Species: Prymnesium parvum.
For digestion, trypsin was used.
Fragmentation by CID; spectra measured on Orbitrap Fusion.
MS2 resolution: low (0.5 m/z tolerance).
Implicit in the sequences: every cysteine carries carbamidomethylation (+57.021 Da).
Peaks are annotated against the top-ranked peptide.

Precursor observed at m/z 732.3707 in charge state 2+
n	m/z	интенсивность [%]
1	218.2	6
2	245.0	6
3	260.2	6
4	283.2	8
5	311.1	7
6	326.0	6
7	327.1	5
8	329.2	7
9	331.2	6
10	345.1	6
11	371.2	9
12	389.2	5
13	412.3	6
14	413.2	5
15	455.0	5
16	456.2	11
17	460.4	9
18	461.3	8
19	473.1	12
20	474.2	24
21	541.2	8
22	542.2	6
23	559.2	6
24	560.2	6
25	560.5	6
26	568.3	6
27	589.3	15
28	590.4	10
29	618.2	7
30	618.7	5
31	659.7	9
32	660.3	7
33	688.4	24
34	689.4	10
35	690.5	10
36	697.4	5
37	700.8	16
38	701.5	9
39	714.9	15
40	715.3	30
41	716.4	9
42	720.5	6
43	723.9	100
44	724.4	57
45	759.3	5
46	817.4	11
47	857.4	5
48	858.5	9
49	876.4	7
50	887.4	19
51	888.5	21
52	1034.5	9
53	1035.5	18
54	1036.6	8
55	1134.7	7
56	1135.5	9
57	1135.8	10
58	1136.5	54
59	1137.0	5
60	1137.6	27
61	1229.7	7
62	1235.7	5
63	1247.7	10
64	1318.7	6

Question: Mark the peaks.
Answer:
y2 +AK 218.2
y3 +I 331.2
y4 +E 460.4
y5 +E 589.3
y6 +V 688.4
y8 +AQ 887.4
y9 +M(ox) 1034.5
y10 +T 1135.5
y10^2+ 568.3
b4 329.2
y12-17 1318.7
b4-18 311.1
b5-18 412.3
b8-17 759.3
b9-18 857.4
p-17^2+ 724.4
y6 isotope 689.4

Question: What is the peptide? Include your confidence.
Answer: AGTVTM(ox)AQVEEIAK
Conf.: 0.99

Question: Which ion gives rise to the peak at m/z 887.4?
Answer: That peak, m/z 887.4, is y8: the last 8 residues (AQVEEIAK), charge 1+.

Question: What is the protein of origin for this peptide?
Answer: 50S ribosomal protein L11, chloroplastic (AB1Y20_006159, A0AB34J561), residues 152 to 165.

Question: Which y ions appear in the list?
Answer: y2, y3, y4, y5, y6, y8, y9 and y10.